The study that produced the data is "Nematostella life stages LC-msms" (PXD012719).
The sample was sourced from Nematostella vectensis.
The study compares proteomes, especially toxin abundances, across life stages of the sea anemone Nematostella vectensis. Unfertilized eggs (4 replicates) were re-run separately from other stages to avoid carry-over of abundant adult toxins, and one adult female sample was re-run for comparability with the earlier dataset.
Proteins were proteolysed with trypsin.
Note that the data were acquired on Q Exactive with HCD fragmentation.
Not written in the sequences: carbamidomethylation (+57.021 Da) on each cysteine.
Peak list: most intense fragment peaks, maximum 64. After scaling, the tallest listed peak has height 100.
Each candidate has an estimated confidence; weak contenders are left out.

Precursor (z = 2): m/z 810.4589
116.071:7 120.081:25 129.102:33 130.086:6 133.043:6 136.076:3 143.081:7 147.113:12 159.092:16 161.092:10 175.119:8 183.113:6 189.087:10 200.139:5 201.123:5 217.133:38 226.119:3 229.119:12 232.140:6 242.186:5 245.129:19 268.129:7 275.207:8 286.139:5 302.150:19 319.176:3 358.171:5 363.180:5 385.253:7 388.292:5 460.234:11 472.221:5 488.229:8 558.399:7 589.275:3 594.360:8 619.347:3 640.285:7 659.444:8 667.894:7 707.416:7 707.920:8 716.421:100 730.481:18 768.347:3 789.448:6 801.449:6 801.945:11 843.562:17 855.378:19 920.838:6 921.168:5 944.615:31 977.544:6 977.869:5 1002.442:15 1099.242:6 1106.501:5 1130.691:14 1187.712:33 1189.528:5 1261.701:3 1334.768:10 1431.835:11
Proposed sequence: STPFGWTIATGILKK, probability 0.99
Mods: none; Formula: C77H122N18O20; Calculated mass: 1618.9083 Da; Precursor mass error: -3.1 ppm; Share of listed intensity explained: 72%; Bond coverage: 12 of 14; Organism: Nematostella vectensis; Residues the ladder does not order: S1-T2, G11-I12
Peak identities:
  120.081 F immonium
  129.102 y1-18
  130.086 y1-17
  147.113 y1
  159.092 W immonium
  161.092 a2
  189.087 b2
  217.133 int(PF-28)
  242.186 int(LK)
  245.129 int(PF)
  268.129 b3-18
  275.207 y2
  286.139 b3
  302.150 int(PFG)
  388.292 y3
  472.221 b5-18
  488.229 int(PFGW)
  558.399 y5
  589.275 int(PFGWT)
  594.360 y11^2+
  659.444 y6
  667.894 y12^2+
  707.416 y13-18^2+
  707.920 y13-18^2+ isotope
  716.421 y13^2+
  730.481 y7
  801.449 prec-18^2+
  801.945 prec-17^2+
  843.562 y8
  944.615 y9
  1130.691 y10
  1187.712 y11
  1431.835 y13